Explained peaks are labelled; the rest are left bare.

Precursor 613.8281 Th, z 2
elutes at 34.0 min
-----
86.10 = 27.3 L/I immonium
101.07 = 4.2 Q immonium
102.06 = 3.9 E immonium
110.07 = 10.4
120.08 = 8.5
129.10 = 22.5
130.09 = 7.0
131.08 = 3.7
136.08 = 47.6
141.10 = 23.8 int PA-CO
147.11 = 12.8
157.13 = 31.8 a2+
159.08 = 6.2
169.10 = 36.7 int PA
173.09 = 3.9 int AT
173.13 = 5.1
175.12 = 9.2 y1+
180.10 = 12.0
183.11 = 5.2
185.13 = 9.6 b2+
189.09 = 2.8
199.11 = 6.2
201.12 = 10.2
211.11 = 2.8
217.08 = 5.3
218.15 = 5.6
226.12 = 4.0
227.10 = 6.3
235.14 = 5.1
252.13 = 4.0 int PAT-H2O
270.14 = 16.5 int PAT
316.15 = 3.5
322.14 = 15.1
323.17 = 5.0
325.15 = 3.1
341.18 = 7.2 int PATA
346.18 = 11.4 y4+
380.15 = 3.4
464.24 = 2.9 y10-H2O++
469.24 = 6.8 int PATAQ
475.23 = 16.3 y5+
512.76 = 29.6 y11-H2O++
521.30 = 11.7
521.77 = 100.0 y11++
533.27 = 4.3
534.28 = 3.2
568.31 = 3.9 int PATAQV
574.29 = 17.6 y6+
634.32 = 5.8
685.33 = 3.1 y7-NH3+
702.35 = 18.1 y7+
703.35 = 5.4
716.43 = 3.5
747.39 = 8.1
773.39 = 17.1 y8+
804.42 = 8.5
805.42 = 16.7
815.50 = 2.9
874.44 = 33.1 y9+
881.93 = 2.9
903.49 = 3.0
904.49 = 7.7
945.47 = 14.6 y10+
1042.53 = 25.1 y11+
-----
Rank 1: AIPATAQVEGGGR
Probability: 99%
Could also be: nothing close
Mods: none | Formula: C51H87N17O18 | Calculated mass: 1225.6415 Da | Protein: DUF4139 domain-containing protein (Esi_0069_0070, D8LRN7) | Position in protein: 381-393 | Measured neutral mass: 1225.642 Da
Looks chimeric with: TGYVGLTGSGGQK, 2+, precursor 612.81. Ions: 147.11 y1+ | 159.08 b2+ | 322.14 b3+ | 533.27 y6+ | 634.32 y7+ | 804.42 y9+ | 903.49 y10+

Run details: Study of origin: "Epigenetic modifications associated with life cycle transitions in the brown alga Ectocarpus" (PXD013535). The material is from Ectocarpus siliculosus. The sample: strain: Ec32; material: histones from isolated nuclei; extract: acid-extracted histones, SDS-PAGE gel band, protease digest. Digested with trypsin. For these measurements the instrument was Q Exactive HF-X and fragmentation was done by HCD.